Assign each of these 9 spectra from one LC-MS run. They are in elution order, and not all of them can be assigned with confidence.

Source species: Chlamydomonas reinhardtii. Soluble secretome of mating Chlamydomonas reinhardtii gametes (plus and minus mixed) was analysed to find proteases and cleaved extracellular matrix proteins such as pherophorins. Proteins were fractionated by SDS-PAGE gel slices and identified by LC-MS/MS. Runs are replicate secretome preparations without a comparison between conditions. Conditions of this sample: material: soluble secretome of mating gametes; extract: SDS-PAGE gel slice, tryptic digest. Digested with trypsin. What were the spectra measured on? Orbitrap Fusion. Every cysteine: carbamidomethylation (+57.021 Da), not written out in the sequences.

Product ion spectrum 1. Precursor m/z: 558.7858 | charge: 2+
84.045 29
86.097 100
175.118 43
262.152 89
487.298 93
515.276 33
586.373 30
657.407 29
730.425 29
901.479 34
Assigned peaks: y1 (175.118) | y4 (487.298) | y5 (586.373) | y6 (657.407) | y8 (901.479) | imm E-H2O (84.045) | imm L/I (86.097)
Suggested sequence: TNDEAVAQLR
Est. probability: 0.99

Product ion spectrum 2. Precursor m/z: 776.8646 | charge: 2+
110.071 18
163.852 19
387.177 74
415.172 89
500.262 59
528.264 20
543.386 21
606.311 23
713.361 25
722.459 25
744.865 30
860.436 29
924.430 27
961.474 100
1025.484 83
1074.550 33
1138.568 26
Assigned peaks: y8 (924.430) | y9 (1025.484) | y10 (1138.568) | b4 (415.172) | b5 (528.264) | y7-CH4SO (713.361) | y8-CH4SO (860.436) | imm H (110.071)
Suggested sequence: YGGHLTFAAM(ox)SPER
Est. probability: 0.60
Other possibilities: other, probability 0.40

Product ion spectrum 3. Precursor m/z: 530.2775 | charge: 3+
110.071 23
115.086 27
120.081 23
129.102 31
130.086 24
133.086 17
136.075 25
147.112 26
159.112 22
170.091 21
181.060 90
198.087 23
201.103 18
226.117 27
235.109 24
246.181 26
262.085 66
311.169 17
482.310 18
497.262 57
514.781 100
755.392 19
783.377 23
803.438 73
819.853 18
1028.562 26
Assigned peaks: y1 (147.112) | y2 (246.181) | y4 (482.310) | y7 (803.438) | y9++ (514.781) | b2 (262.085) | y1-H2O (129.102) | y1-NH3 (130.086) | b2-CH4SO (198.087) | b3-CH4SO (311.169) | internal-PQ (226.117) | imm H (110.071) | imm Y (136.075)
Suggested sequence: NM(ox)LSVPQGTYHVVK
Est. probability: 0.90

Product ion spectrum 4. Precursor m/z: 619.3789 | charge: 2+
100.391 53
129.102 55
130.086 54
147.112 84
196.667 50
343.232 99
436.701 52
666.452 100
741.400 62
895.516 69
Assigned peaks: y1 (147.112) | y3 (343.232) | y6 (666.452) | b9 (895.516) | y1-H2O (129.102) | y1-NH3 (130.086)
Suggested sequence: TGADVKPLLPVK
Est. probability: 0.90

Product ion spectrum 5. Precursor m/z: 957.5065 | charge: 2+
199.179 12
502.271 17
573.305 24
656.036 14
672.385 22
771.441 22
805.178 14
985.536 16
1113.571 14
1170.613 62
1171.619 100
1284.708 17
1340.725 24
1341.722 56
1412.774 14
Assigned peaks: y5 (502.271) | y6 (573.305) | y7 (672.385) | y8 (771.441) | y10 (985.536) | y12 (1170.613) | y14 (1340.725) | b13 (1341.722) | a2 (199.179)
Suggested sequence: LLEM(ox)AGLGQDVVVAQGAAR
Est. probability: 0.90

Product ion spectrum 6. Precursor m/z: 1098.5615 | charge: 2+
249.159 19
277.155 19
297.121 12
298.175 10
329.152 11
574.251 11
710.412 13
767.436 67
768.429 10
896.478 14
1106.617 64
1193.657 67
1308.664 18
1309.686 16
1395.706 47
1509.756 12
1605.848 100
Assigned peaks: y6 (710.412) | y7 (767.436) | y8 (896.478) | y10 (1106.617) | y11 (1193.657) | y12 (1308.664) | y13 (1395.706) | y15 (1605.848) | b2 (277.155) | b5-NH3 (574.251) | a2 (249.159) | internal-PLS (298.175)
Suggested sequence: LYEANPLSDSPLEGPPEVLR
Est. probability: 0.90

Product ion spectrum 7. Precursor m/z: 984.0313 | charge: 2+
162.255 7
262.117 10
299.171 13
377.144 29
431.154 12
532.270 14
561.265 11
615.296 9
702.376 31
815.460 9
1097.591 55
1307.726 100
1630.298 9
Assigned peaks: y5 (532.270) | y7 (702.376) | y8 (815.460) | y11 (1097.591) | y13 (1307.726) | b3 (299.171) | b5 (561.265) | internal-NF (262.117) | internal-NFD (377.144)
Suggested sequence: LANFDVPLPNALGIGNDVK
Est. probability: 0.90

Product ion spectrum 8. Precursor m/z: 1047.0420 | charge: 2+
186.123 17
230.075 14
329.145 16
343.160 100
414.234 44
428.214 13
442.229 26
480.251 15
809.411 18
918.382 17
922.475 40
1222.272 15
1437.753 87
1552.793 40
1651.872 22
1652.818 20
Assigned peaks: y4 (480.251) | y7 (809.411) | y8 (922.475) | y13 (1437.753) | y14 (1552.793) | y15 (1651.872) | b3 (343.160) | b4 (442.229) | a4 (414.234) | internal-DNV (329.145) | internal-DNVV (428.214)
Suggested sequence: IDNVVDPFATVLTVEFGEK
Est. probability: 0.90

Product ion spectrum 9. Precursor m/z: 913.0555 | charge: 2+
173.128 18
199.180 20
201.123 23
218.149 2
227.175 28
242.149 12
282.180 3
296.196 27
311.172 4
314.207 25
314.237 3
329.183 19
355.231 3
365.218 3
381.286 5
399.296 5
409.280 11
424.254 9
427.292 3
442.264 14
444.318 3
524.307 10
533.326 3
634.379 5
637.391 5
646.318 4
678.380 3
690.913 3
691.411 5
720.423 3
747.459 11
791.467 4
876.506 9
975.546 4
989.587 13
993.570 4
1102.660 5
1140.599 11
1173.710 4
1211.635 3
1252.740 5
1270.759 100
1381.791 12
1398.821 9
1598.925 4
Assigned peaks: y5 (533.326) | y6 (634.379) | y7 (747.459) | y8 (876.506) | y9 (989.587) | y10 (1102.660) | y11 (1173.710) | y12 (1270.759) | y13 (1398.821) | y15 (1598.925) | b2 (227.175) | b3 (314.207) | b4 (427.292) | y12-H2O (1252.740) | y13-NH3 (1381.791) | y13-H2O++ (690.913) | y15-NH3++ (791.467) | b3-H2O (296.196) | b4-H2O (409.280) | a2 (199.180) | a4 (399.296) | internal-LS-CO (173.128) | internal-LS (201.123) | internal-LQ (242.149) | internal-PAL (282.180) | internal-SLQ-H2O (311.172) | internal-SLQ (329.183) | internal-LSLQ (442.264) | internal-PALLE (524.307) | internal-PALLEL (637.391) | y13-H2O++ isotope (691.411)
Suggested sequence: LLSLQPALLELTATTLK
Est. probability: 0.99